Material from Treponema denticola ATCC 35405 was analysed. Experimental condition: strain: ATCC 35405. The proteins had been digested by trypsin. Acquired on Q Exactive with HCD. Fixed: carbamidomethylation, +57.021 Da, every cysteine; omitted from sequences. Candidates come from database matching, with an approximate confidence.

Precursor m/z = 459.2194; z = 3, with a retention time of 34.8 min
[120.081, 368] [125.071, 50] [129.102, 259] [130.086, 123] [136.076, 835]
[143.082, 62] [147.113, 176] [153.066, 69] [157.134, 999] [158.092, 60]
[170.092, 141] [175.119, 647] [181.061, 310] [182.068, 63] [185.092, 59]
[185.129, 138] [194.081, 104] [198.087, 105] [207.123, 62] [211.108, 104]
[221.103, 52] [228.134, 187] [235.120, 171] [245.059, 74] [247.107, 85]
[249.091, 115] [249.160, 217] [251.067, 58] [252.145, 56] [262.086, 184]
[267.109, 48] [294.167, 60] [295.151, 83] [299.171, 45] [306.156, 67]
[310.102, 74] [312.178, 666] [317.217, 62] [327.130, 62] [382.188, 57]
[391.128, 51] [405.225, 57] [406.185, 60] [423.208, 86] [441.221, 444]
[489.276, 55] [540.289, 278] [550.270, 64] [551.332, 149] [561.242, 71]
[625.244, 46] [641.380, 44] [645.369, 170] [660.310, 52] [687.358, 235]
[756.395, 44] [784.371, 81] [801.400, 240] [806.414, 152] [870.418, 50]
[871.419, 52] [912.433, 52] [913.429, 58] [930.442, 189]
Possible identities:
  AINM(+15.99)ENFVEHR (almost certain)
Calculated mass: 1374.6350 Da | Share of listed intensity explained: 52% | Protein: Pyruvate ferredoxin/flavodoxin oxidoreductase family protein (TDE_0665, Q73PY0) | Species: Treponema denticola | Measured neutral mass: 1374.636 Da | Residues the ladder does not order: A1-I2
Fragment matches: 175.119 = y1+, 312.178 = y2+, 441.221 = y3+, 540.289 = y4+, 687.358 = y5+, 801.400 = y6+, 930.442 = y7+, 185.129 = b2+, 299.171 = b3+, 158.092 = y1-NH3+, 294.167 = y2-H2O+, 295.151 = y2-NH3+, 423.208 = y3-H2O+, 784.371 = y6-NH3+, 912.433 = y7-H2O+, 157.134 = a2+, 228.134 = IN internal, 262.086 = NM(+15.99) internal, 267.109 = EH internal, 391.128 = NM(+15.99)E internal, 120.081 = immonium F, 913.429 = y7-H2O+ M+1